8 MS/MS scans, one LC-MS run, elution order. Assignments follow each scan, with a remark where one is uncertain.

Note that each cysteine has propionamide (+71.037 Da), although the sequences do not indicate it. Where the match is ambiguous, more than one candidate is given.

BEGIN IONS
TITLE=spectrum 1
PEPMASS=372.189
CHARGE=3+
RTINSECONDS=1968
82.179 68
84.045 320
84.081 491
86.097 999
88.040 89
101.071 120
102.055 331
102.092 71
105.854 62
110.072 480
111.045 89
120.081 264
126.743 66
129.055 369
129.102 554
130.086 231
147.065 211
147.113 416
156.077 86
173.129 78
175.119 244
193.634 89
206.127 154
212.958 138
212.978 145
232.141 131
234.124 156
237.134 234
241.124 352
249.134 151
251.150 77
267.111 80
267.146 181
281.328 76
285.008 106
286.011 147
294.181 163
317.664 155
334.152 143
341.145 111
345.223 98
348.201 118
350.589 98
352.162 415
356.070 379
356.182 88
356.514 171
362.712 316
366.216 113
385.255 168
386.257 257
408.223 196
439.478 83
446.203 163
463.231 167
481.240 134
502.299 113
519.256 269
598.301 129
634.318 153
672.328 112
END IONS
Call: LH(ox)VDPENFK
Est. probability: 0.65
Runners-up: something unlisted 0.35
Assignments: 147.11 y1 +K, 294.18 y2 +F, 408.22 y3 +N, 634.32 y5 +PE, 317.66 y5²⁺, 267.15 b2 +LH(ox), 366.22 b3 +V, 481.24 b4 +D, 241.12 b4²⁺, 129.10 y1-H2O, 130.09 y1-NH3, 519.26 y4-H2O, 249.13 b2-H2O, 348.20 b3-H2O, 463.23 b4-H2O, 341.15 int. PEN, 84.05 immonium E-H2O, 84.08 immonium K-NH3, 86.10 immonium L/I, 88.04 immonium D, 102.06 immonium E, 110.07 immonium H, 120.08 immonium F

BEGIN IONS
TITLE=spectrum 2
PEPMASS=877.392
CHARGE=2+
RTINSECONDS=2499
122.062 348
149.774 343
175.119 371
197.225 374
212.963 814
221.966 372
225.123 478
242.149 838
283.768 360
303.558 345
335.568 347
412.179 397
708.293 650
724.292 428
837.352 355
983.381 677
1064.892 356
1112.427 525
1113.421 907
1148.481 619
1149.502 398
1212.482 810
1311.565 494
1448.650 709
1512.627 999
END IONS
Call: IQGGSVVEM(ox)Q(deam)GDEMTR
Est. probability: 0.75
Runners-up: IQGGSVVEMQ(deam)GDEM(ox)TR 0.05; something unlisted 0.20
Too few site-determining ions to place the modification firmly.
From protein: Isocitrate dehydrogenase [NADP] cytoplasmic (IDH1, Q9XSG3)
Location: 5-20
Assignments under the best match: 175.12 y1 +R, 708.29 y6, 837.35 y7 +Q(deam), 1113.42 y9 +EM(ox), 1212.48 y10 +V, 1311.57 y11 +V, 1512.63 y14 +GGS, 242.15 b2 +IQ, 1148.48 y10-CH4SO, 225.12 b2-NH3

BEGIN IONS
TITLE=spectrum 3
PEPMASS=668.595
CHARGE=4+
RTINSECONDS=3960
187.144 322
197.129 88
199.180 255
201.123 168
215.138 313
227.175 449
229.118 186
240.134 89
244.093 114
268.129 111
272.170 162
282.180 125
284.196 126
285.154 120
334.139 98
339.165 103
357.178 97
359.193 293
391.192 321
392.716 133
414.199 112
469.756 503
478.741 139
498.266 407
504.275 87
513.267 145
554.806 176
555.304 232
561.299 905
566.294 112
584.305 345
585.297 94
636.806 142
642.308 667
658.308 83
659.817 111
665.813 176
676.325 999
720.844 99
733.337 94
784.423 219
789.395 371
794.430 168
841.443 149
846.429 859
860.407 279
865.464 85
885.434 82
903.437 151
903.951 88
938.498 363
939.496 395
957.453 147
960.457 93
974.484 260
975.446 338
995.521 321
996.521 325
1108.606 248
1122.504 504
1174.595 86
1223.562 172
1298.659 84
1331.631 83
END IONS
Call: LDQGVAPLAGTN(deam)KETTVQGLDGLSER isolated at M+1
Est. probability: 0.90
Elemental formula: C112H188N32O43
Theoretical neutral mass: 2669.3508 Da
Bonds covered: 16 of 25
From protein: Fructose-bisphosphate aldolase B (ALDOB, Q3T0S5)
Location: 109-134
Assignments: 391.19 y3 +SER, 504.28 y4 +L, 561.30 y5 +G, 676.33 y6 +D, 789.40 y7 +L, 846.43 y8 +G, 974.48 y9 +Q, 1174.60 y11 +TV, 903.44 y17²⁺, 995.52 y19²⁺ +LA, 229.12 b2 +LD, 357.18 b3 +Q, 414.20 b4 +G, 513.27 b5 +V, 584.31 b6 +A, 794.43 b8 +PL, 865.46 b9 +A, 658.31 y6-H2O, 957.45 y9-NH3, 478.74 y9-H2O²⁺, 339.17 b3-H2O, 566.29 b6-H2O, 903.95 b18-H2O²⁺, 201.12 a2, 244.09 int. DQ, 282.18 int. APL, 285.15 int. QGV, 359.19 int. KET

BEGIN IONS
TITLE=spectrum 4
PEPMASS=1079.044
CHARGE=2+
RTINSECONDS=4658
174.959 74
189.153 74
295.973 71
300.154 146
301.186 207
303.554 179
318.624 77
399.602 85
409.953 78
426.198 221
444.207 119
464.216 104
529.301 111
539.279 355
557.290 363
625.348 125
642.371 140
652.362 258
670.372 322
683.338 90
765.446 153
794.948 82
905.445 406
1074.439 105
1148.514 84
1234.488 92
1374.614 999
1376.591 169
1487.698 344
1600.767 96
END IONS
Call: SGLGELILPENEPGSSIM(diox)PGK
Est. probability: 0.40
Runners-up: something unlisted 0.60
Assignments: 301.19 y3 +PGK, 464.22 y4 +M(diox), 905.45 y9, 1148.51 y11 +NE, 1374.61 y13 +PE, 1487.70 y14 +L, 1600.77 y15 +I, 444.21 b5, 557.29 b6 +L, 670.37 b7 +I, 426.20 b5-H2O, 539.28 b6-H2O, 652.36 b7-H2O, 765.45 b8-H2O, 300.15 int. LGE

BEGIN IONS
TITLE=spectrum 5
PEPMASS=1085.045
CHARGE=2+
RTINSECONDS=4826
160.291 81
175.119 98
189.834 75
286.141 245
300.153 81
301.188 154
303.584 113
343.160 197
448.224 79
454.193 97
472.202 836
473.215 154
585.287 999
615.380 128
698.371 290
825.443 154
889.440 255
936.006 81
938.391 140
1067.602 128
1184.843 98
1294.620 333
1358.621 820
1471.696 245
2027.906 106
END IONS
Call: (fo)-SGLGELILPENEPGSSIM(ox)PGK
Est. probability: 0.35
Runners-up: something unlisted 0.65
Assignments: 301.19 y3 +PGK, 448.22 y4 +M(ox), 889.44 y9, 1358.62 y13, 1471.70 y14 +L, 286.14 b3 +(fo)-SGL, 343.16 b4 +G, 472.20 b5 +E, 585.29 b6 +L, 698.37 b7 +I, 825.44 y9-CH4SO, 1294.62 y13-CH4SO, 454.19 b5-H2O, 300.15 int. LGE

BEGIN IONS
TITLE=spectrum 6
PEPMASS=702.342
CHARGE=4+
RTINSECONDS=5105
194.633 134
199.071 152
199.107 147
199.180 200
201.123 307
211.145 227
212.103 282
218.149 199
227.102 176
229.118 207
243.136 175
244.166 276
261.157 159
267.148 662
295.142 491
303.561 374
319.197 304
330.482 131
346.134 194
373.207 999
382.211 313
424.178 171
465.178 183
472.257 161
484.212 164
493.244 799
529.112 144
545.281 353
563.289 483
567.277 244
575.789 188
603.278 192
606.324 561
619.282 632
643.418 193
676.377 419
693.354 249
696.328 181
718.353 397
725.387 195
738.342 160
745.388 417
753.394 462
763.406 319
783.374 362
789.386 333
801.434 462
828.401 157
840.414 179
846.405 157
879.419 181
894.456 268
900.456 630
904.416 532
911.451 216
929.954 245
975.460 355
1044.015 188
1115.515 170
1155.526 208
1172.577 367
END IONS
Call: HTGPGILSMANAGPNTNGSQFFICTAK isolated at M+1
Est. probability: 0.75
Runners-up: HTGPGILSMANAGPNTN(deam)GSQFFICTAK 0.10; something unlisted 0.15
Either deamidation, or the instrument picked a heavier isotope.
Assignments under the best match: 218.15 y2 +AK, 319.20 y3 +T, 493.24 y4 +C, 606.32 y5 +I, 753.39 y6 +F, 900.46 y7 +F, 1172.58 y10 +GSQ, 828.40 y15²⁺, 563.29 b6, 676.38 b7 +L, 763.41 b8 +S, 382.21 b8²⁺, 894.46 b9 +M, 575.79 b12²⁺ +ANA, 201.12 y2-NH3, 545.28 b6-H2O, 745.39 b8-H2O, 373.21 b8-H2O²⁺, 567.28 b12-NH3²⁺, 212.10 int. PN, 261.16 int. FI, 267.15 int. FF-CO, 295.14 int. FF, 484.21 int. PNTNG

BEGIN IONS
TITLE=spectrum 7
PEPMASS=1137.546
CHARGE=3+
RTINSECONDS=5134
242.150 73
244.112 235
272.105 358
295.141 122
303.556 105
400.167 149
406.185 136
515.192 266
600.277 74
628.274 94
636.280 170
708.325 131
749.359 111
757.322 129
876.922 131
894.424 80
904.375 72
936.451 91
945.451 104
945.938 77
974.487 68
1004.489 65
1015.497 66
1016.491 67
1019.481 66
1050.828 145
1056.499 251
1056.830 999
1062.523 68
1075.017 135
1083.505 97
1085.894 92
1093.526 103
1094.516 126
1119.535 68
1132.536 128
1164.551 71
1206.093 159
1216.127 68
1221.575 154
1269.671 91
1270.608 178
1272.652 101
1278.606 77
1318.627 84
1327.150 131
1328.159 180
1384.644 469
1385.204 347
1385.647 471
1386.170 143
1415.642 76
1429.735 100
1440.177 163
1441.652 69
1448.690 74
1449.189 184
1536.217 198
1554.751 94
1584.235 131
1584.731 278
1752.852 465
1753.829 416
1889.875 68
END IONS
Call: AGLPCQDLEFVQFHPTGIYGAGCLITEGCR isolated at M+2
Est. probability: 0.75
Runners-up: AGLPCQ(deam)DLEFVQFHPTGIYGAGCLITEGCR isolated at M+1 0.20
Either deamidation, or the instrument picked a heavier isotope.
From protein: Succinate dehydrogenase [ubiquinone] flavoprotein subunit, mitochondrial (SDHA, P31039)
Location: 284-313
Assignments under the best match: 406.19 y3 +GCR, 636.28 y5 +TE, 749.36 y6 +I, 1093.53 y9 +GCL, 1164.55 y10 +A, 1221.58 y11 +G, 1384.64 y12 +Y, 1554.75 y14 +GI, 1752.85 y16 +PT, 876.92 y16²⁺, 1889.88 y17 +H, 945.45 y17²⁺, 1132.54 y20²⁺ +VQF, 1206.09 y21²⁺ +F, 1270.61 y22²⁺ +E, 1327.15 y23²⁺ +L, 1448.69 y25²⁺ +QD, 1584.24 y27²⁺ +PC, 1056.50 y27³⁺, 242.15 b3 +AGL, 1753.83 b15, 1094.52 b19²⁺, 1019.48 y8-NH3, 936.45 y17-H2O²⁺, 1318.63 y23-NH3²⁺, 1440.18 y25-NH3²⁺, 1004.49 b18-NH3²⁺, 400.17 int. PCQ, 515.19 int. PCQD, 628.27 int. PCQDL, 757.32 int. PCQDLE, 1056.83 y27³⁺ isotope, 1385.65 y12 isotope, 1449.19 y25²⁺ isotope, 1584.73 y27²⁺ isotope

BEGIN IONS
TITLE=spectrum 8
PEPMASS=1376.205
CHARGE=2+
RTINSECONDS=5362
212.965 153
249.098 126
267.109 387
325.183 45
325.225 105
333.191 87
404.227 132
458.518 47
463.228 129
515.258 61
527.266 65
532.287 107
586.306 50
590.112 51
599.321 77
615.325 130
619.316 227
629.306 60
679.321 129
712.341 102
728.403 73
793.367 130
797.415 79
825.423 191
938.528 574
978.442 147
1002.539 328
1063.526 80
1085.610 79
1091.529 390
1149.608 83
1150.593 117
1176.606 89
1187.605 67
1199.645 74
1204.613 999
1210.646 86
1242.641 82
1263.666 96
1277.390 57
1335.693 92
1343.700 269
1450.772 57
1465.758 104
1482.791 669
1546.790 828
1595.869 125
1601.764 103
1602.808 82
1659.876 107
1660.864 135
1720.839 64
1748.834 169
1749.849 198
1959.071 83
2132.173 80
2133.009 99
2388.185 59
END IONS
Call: HEPVGVCGQIIPWNFPLLM(ox)QAWK isolated at M+1
Est. probability: 0.99
Elemental formula: C129H192N32O31S2
Theoretical neutral mass: 2749.3873 Da
Bonds covered: 14 of 22
From protein: Aldehyde dehydrogenase, mitochondrial (ALDH2, P20000)
Location: 176-198
Assignments: 333.19 y2 +WK, 404.23 y3 +A, 532.29 y4 +Q, 679.32 y5 +M(ox), 1002.54 y8 +PLL, 1149.61 y9 +F, 1263.67 y10 +N, 1546.79 y12 +PW, 1659.88 y13 +I, 1242.64 y21²⁺, 267.11 b2 +HE, 463.23 b4 +PV, 619.32 b6 +GV, 793.37 b7 +C, 978.44 b9 +GQ, 1091.53 b10 +I, 1204.61 b11 +I, 1601.76 b14 +PWN, 1748.83 b15 +F, 515.26 y4-NH3, 615.33 y5-CH4SO, 728.40 y6-CH4SO, 1085.61 y9-CH4SO, 1482.79 y12-CH4SO, 1595.87 y13-CH4SO, 1210.65 y21-CH4SO²⁺, 249.10 b2-H2O, 1063.53 a10, 1343.70 prec-CH4SO²⁺, 527.27 int. PVGVC, 599.32 int. PLLM(ox)Q, 1749.85 b15 isotope

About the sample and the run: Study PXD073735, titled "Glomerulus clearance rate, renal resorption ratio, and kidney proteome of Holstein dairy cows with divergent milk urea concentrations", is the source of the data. Origin (species): Bos taurus. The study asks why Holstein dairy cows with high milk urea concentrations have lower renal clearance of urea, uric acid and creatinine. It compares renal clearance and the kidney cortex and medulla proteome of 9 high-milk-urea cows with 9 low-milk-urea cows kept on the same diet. The sample: strain: German Holstein; material: kidney cortex and medulla; medium: total mixed ration, 15% crude protein. Cleaved with trypsin. Tandem mass spectra were obtained on Q Exactive HF.